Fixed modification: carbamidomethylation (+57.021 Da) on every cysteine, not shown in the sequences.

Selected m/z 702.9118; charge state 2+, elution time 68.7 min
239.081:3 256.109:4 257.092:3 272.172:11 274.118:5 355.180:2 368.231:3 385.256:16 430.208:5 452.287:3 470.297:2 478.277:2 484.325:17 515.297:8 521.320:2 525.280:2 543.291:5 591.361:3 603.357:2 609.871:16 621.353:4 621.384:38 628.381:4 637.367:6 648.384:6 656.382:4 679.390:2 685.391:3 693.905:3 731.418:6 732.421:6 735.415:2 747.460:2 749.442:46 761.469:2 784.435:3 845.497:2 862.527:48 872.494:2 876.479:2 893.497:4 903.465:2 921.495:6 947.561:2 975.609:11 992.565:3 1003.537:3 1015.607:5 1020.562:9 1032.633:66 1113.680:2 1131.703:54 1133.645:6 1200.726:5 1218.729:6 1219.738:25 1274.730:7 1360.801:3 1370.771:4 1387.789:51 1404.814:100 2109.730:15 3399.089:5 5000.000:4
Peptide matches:
1. WSVGLLQHVLPR: 99%
Formula: C66H105N19O15
Error: +3.8 ppm
Measured neutral mass: 1403.809 Da
Stretches of unproven order: P11-R12
Matched peaks:
256.109	b2-H2O
272.172	y2
274.118	b2
355.180	b3-H2O
368.231	y3-NH3
385.256	y3
430.208	b4
478.277	internal-LQHV
484.325	y4
515.297	a5
525.280	b5-H2O
543.291	b5
609.871	y11^2
621.384	y5
628.381	a6
656.382	b6
693.905	parent-H2O^2
732.421	y6-NH3
749.442	y6
784.435	b7
845.497	y7-NH3
862.527	y7
893.497	a8
921.495	b8
975.609	y8
992.565	a9
1003.537	b9-NH3
1015.607	y9-NH3
1020.562	b9
1032.633	y9
1131.703	y10
1133.645	b10
1200.726	y11-H2O
1218.729	y11
1404.814	parent

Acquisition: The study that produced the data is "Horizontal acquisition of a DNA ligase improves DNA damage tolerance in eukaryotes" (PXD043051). Source species: Adineta vaga. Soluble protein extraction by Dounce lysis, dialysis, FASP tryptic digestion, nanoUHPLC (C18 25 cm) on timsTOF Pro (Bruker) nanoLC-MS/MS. Experimental condition: material: whole animal soluble protein extract. Digested with trypsin. The instrument in this experiment was timsTOF Pro.